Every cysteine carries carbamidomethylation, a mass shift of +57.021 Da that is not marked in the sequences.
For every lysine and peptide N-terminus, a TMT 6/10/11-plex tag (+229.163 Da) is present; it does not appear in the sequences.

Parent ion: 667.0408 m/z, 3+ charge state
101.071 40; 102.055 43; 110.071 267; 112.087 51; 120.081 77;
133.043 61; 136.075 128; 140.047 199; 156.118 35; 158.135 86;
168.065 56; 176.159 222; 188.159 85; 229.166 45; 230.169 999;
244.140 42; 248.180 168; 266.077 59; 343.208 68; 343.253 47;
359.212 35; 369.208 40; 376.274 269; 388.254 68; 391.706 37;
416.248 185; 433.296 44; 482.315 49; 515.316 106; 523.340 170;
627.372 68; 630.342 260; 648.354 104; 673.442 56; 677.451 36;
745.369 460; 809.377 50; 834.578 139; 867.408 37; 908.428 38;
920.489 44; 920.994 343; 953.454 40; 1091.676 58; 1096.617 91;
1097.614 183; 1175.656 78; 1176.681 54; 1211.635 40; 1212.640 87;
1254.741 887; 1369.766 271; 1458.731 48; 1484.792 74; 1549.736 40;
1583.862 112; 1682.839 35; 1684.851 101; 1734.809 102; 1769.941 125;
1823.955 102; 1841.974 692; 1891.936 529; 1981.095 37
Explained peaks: y1 +K at 376.274, y3 +TK at 834.578, y4++ +E at 482.315, y5 +Q at 1091.676, y6 +Y at 1254.741, y7 +N(deam) at 1369.766, y8 +D at 1484.792, y9 +V at 1583.862, b1 +W at 416.248, b2 +V at 515.316, b3 +D at 630.342, b4 +N(deam) at 745.369, b5 +Y at 908.428, a1 at 388.254, immonium Q at 101.071, immonium E at 102.055, immonium Y at 136.075, tag ion at 230.169
Peptide call: WVDN(deam)YQETKK
Certainty: almost certain
Bond coverage: 8 of 9 | Protein: Failed axon connections homolog (NEMVEDRAFT_v1g98829, A7RZI7) | Position in protein: 108-117

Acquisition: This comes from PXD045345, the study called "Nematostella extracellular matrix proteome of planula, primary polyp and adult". The sample is from Nematostella vectensis. Sample details: material: decellularized mesoglea (extracellular matrix). Digested with trypsin. The mass spectrometer used for acquisition was Q Exactive.